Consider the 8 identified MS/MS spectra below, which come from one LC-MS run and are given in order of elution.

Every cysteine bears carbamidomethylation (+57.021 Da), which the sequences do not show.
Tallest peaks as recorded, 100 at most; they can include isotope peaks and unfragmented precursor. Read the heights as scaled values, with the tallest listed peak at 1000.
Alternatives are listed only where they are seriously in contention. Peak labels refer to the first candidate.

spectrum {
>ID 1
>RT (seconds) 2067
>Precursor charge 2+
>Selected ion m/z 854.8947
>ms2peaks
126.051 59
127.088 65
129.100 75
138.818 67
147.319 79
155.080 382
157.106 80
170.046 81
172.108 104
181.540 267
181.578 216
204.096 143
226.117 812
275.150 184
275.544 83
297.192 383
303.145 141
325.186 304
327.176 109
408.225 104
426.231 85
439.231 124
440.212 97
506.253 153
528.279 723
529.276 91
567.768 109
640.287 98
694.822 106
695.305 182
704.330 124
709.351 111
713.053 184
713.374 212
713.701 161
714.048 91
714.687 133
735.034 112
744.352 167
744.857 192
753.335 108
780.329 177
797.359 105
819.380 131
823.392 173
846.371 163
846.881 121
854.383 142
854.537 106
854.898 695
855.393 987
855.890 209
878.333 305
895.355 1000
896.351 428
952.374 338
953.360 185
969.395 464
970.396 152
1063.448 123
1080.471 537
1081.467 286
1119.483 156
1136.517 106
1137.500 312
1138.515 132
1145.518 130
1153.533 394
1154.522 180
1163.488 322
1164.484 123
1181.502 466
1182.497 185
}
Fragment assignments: y2 at 204.096, y6 at 528.279, b3 at 506.253, b5 at 780.329, b6 at 895.355, b7 at 952.374, b8 at 1080.471, b2-NH3 at 303.145, b6-NH3 at 878.333, b8-NH3 at 1063.448, b13-H2O++ at 744.352, prec++ at 854.898, internal PGA at 226.117, internal PGAV at 325.186, internal PGAVN at 439.231, b13-H2O++ iso1 at 744.857, prec++ iso1 at 855.393, prec++ iso2 at 855.890, b6 iso1 at 896.351, b8 iso1 at 1081.467
Candidate peptides:
#1 RYWCNDGKTPGAVNA, probability 0.99

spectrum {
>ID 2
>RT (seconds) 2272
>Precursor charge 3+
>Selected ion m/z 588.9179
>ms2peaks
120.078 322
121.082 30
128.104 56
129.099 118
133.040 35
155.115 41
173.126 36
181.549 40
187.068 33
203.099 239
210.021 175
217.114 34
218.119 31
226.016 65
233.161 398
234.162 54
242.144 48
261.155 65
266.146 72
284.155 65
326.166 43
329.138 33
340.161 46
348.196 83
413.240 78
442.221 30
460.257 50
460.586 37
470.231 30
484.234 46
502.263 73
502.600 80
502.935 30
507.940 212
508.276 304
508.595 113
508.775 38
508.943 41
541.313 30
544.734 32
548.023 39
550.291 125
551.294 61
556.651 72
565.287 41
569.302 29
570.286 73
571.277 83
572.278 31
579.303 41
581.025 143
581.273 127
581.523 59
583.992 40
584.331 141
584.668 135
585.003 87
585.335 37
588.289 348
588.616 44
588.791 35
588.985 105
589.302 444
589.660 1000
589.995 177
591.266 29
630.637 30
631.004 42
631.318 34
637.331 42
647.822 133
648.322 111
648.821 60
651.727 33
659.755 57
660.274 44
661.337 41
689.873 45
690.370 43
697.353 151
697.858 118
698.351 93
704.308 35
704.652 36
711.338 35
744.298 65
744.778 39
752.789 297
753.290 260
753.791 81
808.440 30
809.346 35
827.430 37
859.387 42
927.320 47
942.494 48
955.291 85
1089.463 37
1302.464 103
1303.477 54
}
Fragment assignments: y2 at 203.099, y3 at 340.161, y5 at 550.291, y8 at 859.387, y10++ at 544.734, y12++ at 659.755, y14++ at 752.789, b2 at 261.155, a2 at 233.161, internal HPL at 348.196, imm F at 120.078, imm F iso1 at 121.082, a2 iso1 at 234.162, y5 iso1 at 551.294, y14++ iso1 at 753.290, y14++ iso2 at 753.791
Candidate peptides:
#1 FIGEDDNDDGHPLHPS, probability 0.90

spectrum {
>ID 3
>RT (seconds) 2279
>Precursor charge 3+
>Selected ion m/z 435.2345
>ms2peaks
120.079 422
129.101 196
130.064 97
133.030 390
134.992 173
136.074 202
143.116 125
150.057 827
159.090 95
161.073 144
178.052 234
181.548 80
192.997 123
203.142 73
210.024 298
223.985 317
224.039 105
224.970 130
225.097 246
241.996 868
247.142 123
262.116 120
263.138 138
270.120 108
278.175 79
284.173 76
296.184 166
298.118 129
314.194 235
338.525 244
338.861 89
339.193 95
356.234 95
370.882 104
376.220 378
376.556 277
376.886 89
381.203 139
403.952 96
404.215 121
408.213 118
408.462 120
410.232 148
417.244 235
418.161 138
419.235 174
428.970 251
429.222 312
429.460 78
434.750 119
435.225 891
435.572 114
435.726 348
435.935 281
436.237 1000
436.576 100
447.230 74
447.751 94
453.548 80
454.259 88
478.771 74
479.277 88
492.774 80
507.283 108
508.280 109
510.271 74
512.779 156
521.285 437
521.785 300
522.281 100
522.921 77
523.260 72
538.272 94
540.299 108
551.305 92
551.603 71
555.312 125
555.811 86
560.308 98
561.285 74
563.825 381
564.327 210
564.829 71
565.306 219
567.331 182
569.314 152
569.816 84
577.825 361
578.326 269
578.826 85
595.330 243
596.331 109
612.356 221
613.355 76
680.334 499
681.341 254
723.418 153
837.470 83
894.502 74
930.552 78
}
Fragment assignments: y1 at 150.057, y2 at 263.138, y9++ at 540.299, b2 at 225.097, b3 at 381.203, b5 at 595.330, b6 at 723.418, b7 at 837.470, b7++ at 419.235, b8++ at 492.774, b9++ at 521.285, b10++ at 577.825, b7-H2O++ at 410.232, b9-NH3++ at 512.779, b10-NH3++ at 569.314, a5 at 567.331, internal KNFG at 447.230, imm F at 120.079, b9++ iso1 at 521.785, b9++ iso2 at 522.281, b10-NH3++ iso1 at 569.816, b10++ iso1 at 578.326, b10++ iso2 at 578.826, b5 iso1 at 596.331
Candidate peptides:
#1 SHRTLKNFGLM, probability 0.99

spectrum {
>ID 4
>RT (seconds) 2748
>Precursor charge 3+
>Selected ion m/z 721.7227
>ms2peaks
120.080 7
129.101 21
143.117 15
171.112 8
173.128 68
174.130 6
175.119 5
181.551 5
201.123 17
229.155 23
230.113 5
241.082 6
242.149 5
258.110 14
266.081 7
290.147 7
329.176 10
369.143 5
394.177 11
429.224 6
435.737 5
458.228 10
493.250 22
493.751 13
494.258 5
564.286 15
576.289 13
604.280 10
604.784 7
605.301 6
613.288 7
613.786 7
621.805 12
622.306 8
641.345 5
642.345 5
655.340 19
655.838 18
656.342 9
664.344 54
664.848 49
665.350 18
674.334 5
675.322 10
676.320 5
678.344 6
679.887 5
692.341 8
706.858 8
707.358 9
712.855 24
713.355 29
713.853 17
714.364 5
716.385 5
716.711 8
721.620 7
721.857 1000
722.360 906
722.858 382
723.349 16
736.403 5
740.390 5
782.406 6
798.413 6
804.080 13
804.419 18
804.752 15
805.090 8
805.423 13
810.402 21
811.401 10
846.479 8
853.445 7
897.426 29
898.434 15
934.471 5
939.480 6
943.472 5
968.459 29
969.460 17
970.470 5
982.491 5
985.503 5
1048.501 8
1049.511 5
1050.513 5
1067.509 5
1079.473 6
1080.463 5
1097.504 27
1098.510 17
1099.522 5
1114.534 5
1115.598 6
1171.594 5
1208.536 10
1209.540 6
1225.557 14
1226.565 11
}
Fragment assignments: y2 at 266.081, y3 at 394.177, y5 at 564.286, y6 at 692.341, y8 at 934.471, y9 at 1048.501, b2 at 171.112, b13++ at 679.887, b14++ at 736.403, y6-H2O at 674.334, y6-NH3 at 675.322, y15-H2O++ at 810.402, a2 at 143.117, imm F at 120.080, y6-NH3 iso1 at 676.320, y9 iso1 at 1049.511, y9 iso2 at 1050.513
Candidate peptides:
#1 AVVKKGGSFQLNELQGLKSC, probability 0.90

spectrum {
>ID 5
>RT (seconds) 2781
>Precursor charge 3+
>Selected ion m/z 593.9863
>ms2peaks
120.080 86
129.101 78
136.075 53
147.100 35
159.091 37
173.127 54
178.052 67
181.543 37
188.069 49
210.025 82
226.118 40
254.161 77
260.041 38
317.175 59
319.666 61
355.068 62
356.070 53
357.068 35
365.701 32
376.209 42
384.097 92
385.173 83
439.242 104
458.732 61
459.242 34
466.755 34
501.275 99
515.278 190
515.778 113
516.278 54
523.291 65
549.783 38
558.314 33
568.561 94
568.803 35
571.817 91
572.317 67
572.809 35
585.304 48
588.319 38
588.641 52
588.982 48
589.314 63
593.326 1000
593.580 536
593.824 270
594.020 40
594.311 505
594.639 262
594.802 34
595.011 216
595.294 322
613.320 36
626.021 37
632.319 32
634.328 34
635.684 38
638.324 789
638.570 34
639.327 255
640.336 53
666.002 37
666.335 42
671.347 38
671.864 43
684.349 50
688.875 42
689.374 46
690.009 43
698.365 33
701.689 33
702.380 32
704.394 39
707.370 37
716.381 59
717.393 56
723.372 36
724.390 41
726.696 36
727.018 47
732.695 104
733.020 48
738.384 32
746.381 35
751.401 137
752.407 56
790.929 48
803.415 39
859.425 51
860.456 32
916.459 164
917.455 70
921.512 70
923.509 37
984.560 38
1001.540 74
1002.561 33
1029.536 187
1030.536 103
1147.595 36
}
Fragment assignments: y4 at 385.173, y6 at 638.324, y6++ at 319.666, y7 at 751.401, y7++ at 376.209, y9 at 921.512, y11 at 1147.595, y13++ at 671.347, b4 at 439.242, b6++ at 317.175, b7++ at 365.701, b8 at 859.425, b9 at 916.459, b9++ at 458.732, b10 at 1029.536, b10++ at 515.278, b11++ at 571.817, prec-NH3+++ at 588.319, internal PQ at 226.118, internal RP at 254.161, b10++ iso1 at 515.778, b10++ iso2 at 516.278, b11++ iso1 at 572.317, y6 iso1 at 639.327, y6 iso2 at 640.336, y7 iso1 at 752.407, b9 iso1 at 917.455, b10 iso1 at 1030.536
Candidate peptides:
#1 GPQRPPPEGLLPRPPGD, probability 0.99

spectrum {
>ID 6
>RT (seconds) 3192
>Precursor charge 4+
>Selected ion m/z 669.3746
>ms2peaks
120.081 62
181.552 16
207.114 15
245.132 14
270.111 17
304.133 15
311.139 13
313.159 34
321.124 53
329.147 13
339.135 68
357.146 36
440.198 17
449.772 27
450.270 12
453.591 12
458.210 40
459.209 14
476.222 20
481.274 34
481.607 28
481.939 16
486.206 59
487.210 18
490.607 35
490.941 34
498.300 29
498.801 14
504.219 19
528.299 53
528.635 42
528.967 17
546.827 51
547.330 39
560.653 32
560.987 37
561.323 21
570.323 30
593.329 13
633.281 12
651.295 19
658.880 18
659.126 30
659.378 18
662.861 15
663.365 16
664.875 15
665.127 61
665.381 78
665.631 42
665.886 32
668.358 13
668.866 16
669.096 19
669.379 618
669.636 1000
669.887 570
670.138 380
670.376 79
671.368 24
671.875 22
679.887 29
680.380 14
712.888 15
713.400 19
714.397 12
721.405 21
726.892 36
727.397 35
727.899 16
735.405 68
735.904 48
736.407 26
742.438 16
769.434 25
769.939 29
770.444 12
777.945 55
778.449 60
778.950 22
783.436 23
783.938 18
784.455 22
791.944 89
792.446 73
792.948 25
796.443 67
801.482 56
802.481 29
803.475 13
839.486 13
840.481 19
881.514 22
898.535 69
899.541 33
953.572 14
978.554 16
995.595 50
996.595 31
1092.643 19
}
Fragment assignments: y6 at 801.482, y7 at 898.535, y7++ at 449.772, y8 at 995.595, y8++ at 498.300, y9 at 1092.643, y9++ at 546.827, b11++ at 671.368, b12++ at 735.405, b12+++ at 490.607, b13++ at 791.944, b13+++ at 528.299, b14++ at 840.481, b14+++ at 560.653, y6-NH3 at 784.455, y7-NH3 at 881.514, y8-NH3 at 978.554, y11-NH3++ at 658.880, b6-H2O at 796.443, b11-NH3++ at 662.861, b12-NH3++ at 726.892, b13-NH3++ at 783.436, prec-H2O++++ at 664.875, prec-NH3++++ at 665.127, imm F at 120.081, y7++ iso1 at 450.270, b12+++ iso1 at 490.941, y8++ iso1 at 498.801, b13+++ iso1 at 528.635, b13+++ iso2 at 528.967, y9++ iso1 at 547.330, b14+++ iso1 at 560.987, b14+++ iso2 at 561.323, y11-NH3++ iso1 at 659.378, b11-NH3++ iso1 at 663.365, prec-NH3++++ iso1 at 665.381, prec-NH3++++ iso2 at 665.631, prec-NH3++++ iso3 at 665.886, b11++ iso1 at 671.875, b12-NH3++ iso1 at 727.397, b12-NH3++ iso2 at 727.899, b12++ iso1 at 735.904, b12++ iso2 at 736.407, b13-NH3++ iso1 at 783.938, b13++ iso1 at 792.446, b13++ iso2 at 792.948, y6 iso1 at 802.481, y7 iso1 at 899.541, y8 iso1 at 996.595
Candidate peptides:
#1 (-17.03)-QRFSRRPYLPGQLPPPPLYRPR, probability 0.90

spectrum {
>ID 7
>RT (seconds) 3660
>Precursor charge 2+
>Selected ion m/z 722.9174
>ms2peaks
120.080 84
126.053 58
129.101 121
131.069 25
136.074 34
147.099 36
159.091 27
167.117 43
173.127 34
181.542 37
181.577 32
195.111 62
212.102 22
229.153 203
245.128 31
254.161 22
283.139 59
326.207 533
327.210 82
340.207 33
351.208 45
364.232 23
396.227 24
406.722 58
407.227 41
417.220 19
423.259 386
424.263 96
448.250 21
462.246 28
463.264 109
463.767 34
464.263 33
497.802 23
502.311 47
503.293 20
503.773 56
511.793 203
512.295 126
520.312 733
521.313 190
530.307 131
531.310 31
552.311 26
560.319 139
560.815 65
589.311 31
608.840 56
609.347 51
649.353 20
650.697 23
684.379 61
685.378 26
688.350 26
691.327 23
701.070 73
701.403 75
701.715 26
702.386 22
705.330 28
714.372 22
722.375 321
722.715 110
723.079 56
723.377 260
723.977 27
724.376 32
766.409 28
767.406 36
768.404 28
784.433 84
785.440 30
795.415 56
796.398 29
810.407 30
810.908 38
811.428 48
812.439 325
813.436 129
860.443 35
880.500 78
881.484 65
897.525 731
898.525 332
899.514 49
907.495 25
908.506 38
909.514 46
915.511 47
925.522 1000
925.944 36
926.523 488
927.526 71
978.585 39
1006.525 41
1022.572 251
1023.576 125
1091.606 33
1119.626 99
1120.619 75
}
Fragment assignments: y2 at 229.153, y3 at 326.207, y4 at 423.259, y5 at 520.312, b2 at 254.161, b3 at 417.220, b4 at 530.307, b6 at 684.379, b7 at 812.439, b7++ at 406.722, b8 at 925.522, b8++ at 463.264, b9 at 1022.572, b9++ at 511.793, b10 at 1119.626, b10++ at 560.319, b11++ at 608.840, b7-NH3 at 795.415, b8-NH3 at 908.506, a4 at 502.311, a8 at 897.525, internal PP-CO at 167.117, internal PP at 195.111, internal PGQ at 283.139, imm Y at 136.074, y3 iso1 at 327.210, b7++ iso1 at 407.227, y4 iso1 at 424.263, b8++ iso1 at 463.767, b9++ iso1 at 512.295, y5 iso1 at 521.313, b4 iso1 at 531.310, b11++ iso1 at 609.347, b6 iso1 at 685.378, b7 iso1 at 813.436, a8 iso1 at 898.525, b8 iso1 at 926.523, b8 iso2 at 927.526, b9 iso1 at 1023.576
Candidate peptides:
#1 RPYLPGQLPPPPL, probability 0.99

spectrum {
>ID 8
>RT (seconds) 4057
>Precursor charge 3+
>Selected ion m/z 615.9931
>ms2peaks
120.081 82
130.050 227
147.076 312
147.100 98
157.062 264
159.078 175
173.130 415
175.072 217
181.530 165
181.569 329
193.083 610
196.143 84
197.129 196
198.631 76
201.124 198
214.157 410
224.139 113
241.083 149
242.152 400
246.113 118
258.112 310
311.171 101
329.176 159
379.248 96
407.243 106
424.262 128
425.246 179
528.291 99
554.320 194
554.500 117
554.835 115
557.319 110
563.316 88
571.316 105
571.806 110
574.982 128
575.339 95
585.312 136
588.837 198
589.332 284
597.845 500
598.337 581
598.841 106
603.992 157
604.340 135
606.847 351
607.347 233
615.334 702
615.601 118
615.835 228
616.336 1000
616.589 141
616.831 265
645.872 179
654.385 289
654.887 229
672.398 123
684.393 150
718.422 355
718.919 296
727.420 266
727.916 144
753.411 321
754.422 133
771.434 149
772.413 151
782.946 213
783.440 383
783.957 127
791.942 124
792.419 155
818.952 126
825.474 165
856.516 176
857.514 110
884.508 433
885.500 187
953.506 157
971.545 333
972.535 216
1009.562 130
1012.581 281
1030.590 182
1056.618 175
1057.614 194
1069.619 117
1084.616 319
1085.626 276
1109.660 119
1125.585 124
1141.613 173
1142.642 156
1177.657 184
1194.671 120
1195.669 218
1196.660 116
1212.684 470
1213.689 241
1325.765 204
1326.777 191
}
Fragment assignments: y2 at 193.083, b2 at 242.152, b11 at 1212.684, b11++ at 606.847, b12 at 1325.765, b13++ at 727.420, b14++ at 791.942, y2-H2O at 175.072, y3-H2O at 246.113, b2-H2O at 224.139, b3-H2O at 311.171, b4-H2O at 424.262, b4-NH3 at 425.246, b7-NH3 at 825.474, b9-NH3 at 1009.562, b10-H2O++ at 554.320, b11-H2O at 1194.671, b11-NH3 at 1195.669, b11-H2O++ at 597.845, b11-NH3++ at 598.337, b12-H2O++ at 654.385, b13-H2O++ at 718.422, b14-H2O++ at 782.946, b14-NH3++ at 783.440, b15-NH3++ at 818.952, a2 at 214.157, internal PRFPSV at 684.393, imm F at 120.081, b11-NH3++ iso1 at 598.841, b11++ iso1 at 607.347, b12-H2O++ iso1 at 654.887, b13-H2O++ iso1 at 718.919, b13++ iso1 at 727.916, b11 iso1 at 1213.689, b12 iso1 at 1326.777
Candidate peptides:
#1 QLSLPRFPSVSLQEASS, probability 0.99

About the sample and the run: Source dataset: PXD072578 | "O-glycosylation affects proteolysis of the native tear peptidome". The sample is from Homo sapiens. Endogenous (native) tear fluid peptides were profiled to characterise circulating O-glycopeptides and how O-glycan proximity affects proteolytic cleavage. Tear fluid from two individual donors and one pooled sample was analysed label-free without enzymatic digestion. Conditions of this sample: material: tear fluid; extract: endogenous peptides (10 kDa filtrate). Prep note: protease digestion skipped. Fragmentation: HCD; instrument: Orbitrap Eclipse.